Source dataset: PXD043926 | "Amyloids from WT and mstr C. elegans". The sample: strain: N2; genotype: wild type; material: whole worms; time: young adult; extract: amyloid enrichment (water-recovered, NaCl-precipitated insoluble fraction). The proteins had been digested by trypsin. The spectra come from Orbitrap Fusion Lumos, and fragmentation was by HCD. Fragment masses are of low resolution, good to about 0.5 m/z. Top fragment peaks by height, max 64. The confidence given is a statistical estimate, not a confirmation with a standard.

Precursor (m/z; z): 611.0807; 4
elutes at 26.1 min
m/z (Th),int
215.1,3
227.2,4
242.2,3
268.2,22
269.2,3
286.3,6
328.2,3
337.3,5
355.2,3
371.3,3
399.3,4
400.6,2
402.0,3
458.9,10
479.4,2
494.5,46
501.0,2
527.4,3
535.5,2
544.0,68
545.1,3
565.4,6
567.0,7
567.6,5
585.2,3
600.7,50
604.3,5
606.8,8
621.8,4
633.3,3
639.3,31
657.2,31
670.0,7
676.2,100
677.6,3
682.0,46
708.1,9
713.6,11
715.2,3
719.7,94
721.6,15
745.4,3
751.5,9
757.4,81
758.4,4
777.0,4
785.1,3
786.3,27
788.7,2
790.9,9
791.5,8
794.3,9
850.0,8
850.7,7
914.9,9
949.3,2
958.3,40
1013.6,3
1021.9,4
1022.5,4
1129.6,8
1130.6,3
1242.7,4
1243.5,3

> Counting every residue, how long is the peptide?
A total of 22 residues.

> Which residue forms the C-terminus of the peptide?
R = arginine.

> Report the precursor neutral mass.
The m/z less the proton mass (1.00728), all multiplied by 4, is 2440.294 Da.

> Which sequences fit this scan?
1) ATLLQSEKEELLVANEAAERAR, 99%

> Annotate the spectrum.
268.2 -> b3-H2O; 286.3 -> b3; 337.3 -> y6++; 399.3 -> b4; 458.9 -> y8++; 494.5 -> y9++; 527.4 -> b5; 544.0 -> y10++; 565.4 -> b10++; 600.7 -> y11++; 606.8 -> parent-H2O++++; 621.8 -> b11++; 639.3 -> y17+++; 657.2 -> y12++; 682.0 -> y18+++; 719.7 -> y19+++; 721.6 -> y13++; 757.4 -> y20+++; 786.3 -> y14++; 790.9 -> y21+++; 850.0 -> y15++; 914.9 -> y16++; 958.3 -> y17++; 1129.6 -> b10; 1130.6 -> b10 isotope; 1242.7 -> b11

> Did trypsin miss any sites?
The sequence shows 2: after K8 and R20.

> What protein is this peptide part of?
Myosin-4 (unc-54, P02566), residues 1687 to 1708.

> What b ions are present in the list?
b3, b4, b5, b10 and b11.